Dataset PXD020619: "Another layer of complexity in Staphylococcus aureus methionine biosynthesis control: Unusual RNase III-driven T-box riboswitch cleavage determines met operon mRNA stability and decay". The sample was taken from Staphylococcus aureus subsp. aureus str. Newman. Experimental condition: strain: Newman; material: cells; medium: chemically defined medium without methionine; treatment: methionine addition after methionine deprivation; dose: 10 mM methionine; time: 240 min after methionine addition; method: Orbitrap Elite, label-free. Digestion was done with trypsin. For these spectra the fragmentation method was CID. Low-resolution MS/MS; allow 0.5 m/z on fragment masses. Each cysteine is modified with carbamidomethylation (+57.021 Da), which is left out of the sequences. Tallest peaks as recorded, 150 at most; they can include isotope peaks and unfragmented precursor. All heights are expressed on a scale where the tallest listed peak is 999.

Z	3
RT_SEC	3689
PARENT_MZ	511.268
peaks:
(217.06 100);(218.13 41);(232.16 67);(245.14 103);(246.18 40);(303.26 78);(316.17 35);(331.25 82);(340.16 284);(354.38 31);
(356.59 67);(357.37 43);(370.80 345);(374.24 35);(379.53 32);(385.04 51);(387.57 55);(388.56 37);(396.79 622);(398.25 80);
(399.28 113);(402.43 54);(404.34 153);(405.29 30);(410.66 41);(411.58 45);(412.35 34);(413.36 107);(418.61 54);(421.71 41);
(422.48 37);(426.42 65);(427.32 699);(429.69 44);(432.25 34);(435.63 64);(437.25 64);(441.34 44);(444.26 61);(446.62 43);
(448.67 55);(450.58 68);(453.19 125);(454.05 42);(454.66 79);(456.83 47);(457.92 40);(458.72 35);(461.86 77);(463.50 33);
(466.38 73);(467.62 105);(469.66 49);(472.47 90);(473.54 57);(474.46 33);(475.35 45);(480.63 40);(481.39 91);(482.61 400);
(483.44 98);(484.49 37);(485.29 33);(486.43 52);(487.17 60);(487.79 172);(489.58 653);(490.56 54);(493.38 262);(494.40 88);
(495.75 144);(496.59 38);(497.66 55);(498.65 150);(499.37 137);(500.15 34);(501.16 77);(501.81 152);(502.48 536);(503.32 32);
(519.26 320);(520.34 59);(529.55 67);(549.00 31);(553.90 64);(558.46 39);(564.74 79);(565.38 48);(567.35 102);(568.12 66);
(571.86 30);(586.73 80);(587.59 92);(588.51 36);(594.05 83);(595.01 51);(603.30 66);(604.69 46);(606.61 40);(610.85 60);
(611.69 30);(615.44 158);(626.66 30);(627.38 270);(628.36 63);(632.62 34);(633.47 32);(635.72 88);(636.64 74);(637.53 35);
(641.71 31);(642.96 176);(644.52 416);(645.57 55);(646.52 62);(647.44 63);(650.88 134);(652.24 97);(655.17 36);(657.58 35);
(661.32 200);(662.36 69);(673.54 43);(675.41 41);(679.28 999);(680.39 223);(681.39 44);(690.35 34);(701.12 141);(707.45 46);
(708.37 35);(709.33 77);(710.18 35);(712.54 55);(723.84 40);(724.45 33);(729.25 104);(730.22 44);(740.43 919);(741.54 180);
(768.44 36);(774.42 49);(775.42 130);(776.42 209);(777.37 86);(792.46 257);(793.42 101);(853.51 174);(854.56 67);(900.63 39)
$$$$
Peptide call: NKGVDILICDTAGR [99%]
PTMs: only the fixed ones
Formula: C63H110N20O22S
Theoretical neutral mass: 1530.7824 Da
Explained intensity: 42%
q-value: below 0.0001
Precursor neutral mass: 1530.782 Da
Order taken from the database: N1-V4, D5-I6, G13-R14
Peak labels:
232.16 y(2)
303.26 y(3)
340.16 y(6)²⁺
370.80 b(7)²⁺
396.79 y(7)²⁺
399.28 b(4)
404.34 y(4)
405.29 y(4)+i
427.32 b(8)²⁺
453.19 y(8)²⁺
519.26 y(5)
520.34 y(5)+i
567.35 y(10)²⁺
615.44 b(11)²⁺
627.38 b(6)
628.36 b(6)+i
650.88 b(12)²⁺
661.32 y(6)-H2O
662.36 y(6)-H2O+i
679.28 y(6)
680.39 y(6)+i
740.43 b(7)
741.54 b(7)+i
792.46 y(7)
793.42 y(7)+i
853.51 b(8)
854.56 b(8)+i